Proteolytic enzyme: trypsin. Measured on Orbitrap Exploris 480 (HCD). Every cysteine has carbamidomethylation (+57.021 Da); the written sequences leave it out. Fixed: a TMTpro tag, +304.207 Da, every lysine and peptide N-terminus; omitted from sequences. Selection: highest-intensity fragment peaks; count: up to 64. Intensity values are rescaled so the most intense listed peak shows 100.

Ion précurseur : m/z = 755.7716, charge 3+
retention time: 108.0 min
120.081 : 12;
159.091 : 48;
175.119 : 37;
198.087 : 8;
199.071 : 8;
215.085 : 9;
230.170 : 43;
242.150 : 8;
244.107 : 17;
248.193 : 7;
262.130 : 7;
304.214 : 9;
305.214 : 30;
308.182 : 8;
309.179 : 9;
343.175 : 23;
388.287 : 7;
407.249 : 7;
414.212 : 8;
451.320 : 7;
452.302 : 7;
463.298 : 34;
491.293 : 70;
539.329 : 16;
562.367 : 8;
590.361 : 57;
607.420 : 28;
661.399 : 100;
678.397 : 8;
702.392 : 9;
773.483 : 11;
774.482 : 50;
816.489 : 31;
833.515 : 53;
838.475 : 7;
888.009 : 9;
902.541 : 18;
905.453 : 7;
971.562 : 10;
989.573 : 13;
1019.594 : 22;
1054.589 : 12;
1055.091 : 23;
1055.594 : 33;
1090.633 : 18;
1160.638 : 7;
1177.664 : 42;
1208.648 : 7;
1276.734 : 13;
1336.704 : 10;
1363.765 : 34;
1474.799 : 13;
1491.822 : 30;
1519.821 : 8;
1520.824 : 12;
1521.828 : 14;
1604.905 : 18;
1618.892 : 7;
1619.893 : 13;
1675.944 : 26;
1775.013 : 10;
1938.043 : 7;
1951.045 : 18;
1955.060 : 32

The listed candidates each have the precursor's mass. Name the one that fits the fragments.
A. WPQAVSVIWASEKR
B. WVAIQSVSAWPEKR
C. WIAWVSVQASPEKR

WVAIQSVSAWPEKR, candidate B.

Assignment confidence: confident, 99%
Fragment assignments:
m/z 159.091: W immonium
m/z 175.119: y_1
m/z 242.150: int IQ
m/z 304.214: y_2 2+
m/z 305.214: cleaved tag
m/z 463.298: a_1
m/z 491.293: b_1
m/z 562.367: a_2
m/z 590.361: b_2
m/z 607.420: y_2
m/z 661.399: b_3
m/z 774.482: b_4
m/z 816.489: y_4-NH3
m/z 833.515: y_4
m/z 838.475: y_12 2+
m/z 888.009: y_13 2+
m/z 902.541: b_5
m/z 971.562: b_6-H2O
m/z 989.573: b_6
m/z 1019.594: y_5
m/z 1090.633: y_6
m/z 1160.638: y_7-NH3
m/z 1177.664: y_7
m/z 1276.734: y_8
m/z 1363.765: y_9
m/z 1474.799: y_10-NH3
m/z 1491.822: y_10
m/z 1604.905: y_11
m/z 1675.944: y_12
m/z 1775.013: y_13